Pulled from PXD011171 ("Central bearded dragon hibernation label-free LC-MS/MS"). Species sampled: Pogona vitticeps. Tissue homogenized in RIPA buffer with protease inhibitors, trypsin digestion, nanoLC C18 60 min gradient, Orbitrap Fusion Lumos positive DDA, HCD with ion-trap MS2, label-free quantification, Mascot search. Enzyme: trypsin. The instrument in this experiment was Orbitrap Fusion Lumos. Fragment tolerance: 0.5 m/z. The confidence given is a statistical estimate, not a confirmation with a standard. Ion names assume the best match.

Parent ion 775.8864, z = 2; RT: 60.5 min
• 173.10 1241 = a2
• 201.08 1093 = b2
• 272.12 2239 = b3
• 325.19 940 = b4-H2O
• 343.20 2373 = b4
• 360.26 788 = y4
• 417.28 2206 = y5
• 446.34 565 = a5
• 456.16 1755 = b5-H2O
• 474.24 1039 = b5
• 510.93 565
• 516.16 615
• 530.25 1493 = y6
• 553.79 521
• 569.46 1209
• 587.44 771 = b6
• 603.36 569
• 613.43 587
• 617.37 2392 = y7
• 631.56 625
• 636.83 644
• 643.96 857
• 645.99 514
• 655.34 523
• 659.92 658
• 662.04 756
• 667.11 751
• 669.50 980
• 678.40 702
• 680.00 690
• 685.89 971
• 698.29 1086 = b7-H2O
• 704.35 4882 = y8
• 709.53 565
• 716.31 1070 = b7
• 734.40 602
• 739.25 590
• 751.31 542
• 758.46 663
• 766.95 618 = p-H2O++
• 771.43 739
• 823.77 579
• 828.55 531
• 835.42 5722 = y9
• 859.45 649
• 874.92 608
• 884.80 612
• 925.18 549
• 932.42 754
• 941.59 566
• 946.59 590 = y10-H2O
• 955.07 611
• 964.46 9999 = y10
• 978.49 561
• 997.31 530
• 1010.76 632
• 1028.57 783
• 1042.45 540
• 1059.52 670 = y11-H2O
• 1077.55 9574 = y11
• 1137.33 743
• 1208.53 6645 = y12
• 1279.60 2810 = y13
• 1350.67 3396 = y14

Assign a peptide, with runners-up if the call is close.
SIAAMLEMSSIGGGAR
How sure: firm

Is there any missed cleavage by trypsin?
There are none.

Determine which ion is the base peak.
m/z 964.46, ion y10, the last 10 residues (EMSSIGGGAR), charge 1+.

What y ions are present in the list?
y4, y5, y6, y7, y8, y9, y10, y11, y12, y13 and y14.

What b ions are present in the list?
b2, b3, b4, b5, b6 and b7.